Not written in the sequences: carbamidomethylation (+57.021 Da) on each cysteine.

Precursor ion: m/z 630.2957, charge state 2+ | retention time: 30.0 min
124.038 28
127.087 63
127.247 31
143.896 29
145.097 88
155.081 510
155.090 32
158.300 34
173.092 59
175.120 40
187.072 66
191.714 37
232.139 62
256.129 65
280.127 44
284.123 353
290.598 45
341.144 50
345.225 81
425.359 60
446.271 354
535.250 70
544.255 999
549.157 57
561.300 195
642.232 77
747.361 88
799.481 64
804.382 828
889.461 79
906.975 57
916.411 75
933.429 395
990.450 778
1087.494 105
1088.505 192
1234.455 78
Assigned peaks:
544.255  y11 2+
804.382  y8
990.450  y10
155.081  b2-H2O
933.429  y9
446.271  y4
284.123  PGE internal
561.300  y5
1087.494  y11
747.361  y7
145.097  a2
345.225  y3
916.411  y9-NH3
535.250  y11-H2O 2+
187.072  GE internal
256.129  TPG internal
232.139  y2
173.092  b2
341.144  PGEG internal
175.120  y1
What it could be:
1. ATPGEGGEDTLGR (99%)
Mods: none
Elemental formula: C50H82N16O22
Precursor error: -1.7 ppm
Intensity explained: 84%
Protein: Immunoglobulin superfamily containing leucine-rich repeat protein (ISLR, O14498)
Species: Homo sapiens
Neutral mass: 1258.577 Da
Residues whose order the peaks leave open: A1-T2, G7-E8

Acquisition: Organism(s): Homo sapiens. These are HCD spectra.